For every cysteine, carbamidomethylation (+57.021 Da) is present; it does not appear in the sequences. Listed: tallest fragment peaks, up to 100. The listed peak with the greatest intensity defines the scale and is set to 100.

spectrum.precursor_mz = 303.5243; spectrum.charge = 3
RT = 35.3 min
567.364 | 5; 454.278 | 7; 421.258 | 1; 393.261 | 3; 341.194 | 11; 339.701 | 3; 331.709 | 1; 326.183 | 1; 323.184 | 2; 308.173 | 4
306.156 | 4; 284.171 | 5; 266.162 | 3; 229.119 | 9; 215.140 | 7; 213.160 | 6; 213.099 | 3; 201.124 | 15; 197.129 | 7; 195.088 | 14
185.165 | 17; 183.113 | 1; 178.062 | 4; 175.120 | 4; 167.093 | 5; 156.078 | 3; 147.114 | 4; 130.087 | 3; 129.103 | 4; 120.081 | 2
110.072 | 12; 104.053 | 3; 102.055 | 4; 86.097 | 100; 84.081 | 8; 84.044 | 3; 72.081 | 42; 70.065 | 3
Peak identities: V immonium (72.081), E-H2O immonium (84.044), K-NH3 immonium (84.081), L/I immonium (86.097), E immonium (102.055), H immonium (110.072), y1-H2O (129.103), y1-NH3 (130.087), y1 (147.114), GH-CO internal (167.093), a2 (185.165), GH internal (195.088), VE-CO internal (201.124), b2 (213.160), VE internal (229.119), y2-H2O (266.162), y2 (284.171), LGH internal (308.173), y3-H2O (323.184), y6-H2O(2+) (339.701), y3 (341.194), LLGH internal (421.258), y4 (454.278), y5 (567.364)
Best match: LVELLGHK
Confidence: 0.99
Could also be: nothing close
Modifications: none | Mass error: +2.2 ppm | Explained intensity: 87% | Source protein: Importin subunit alpha (BN1205_056000, A0A0F7UQ95)

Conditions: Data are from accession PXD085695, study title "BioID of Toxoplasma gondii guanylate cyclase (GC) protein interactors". Organism(s): Toxoplasma gondii RH. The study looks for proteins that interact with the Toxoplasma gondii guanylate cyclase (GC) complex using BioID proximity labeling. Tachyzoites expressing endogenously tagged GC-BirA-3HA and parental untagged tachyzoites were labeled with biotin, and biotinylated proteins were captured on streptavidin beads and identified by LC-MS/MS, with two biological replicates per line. The proteins had been digested by trypsin. For these measurements the instrument was Q Exactive.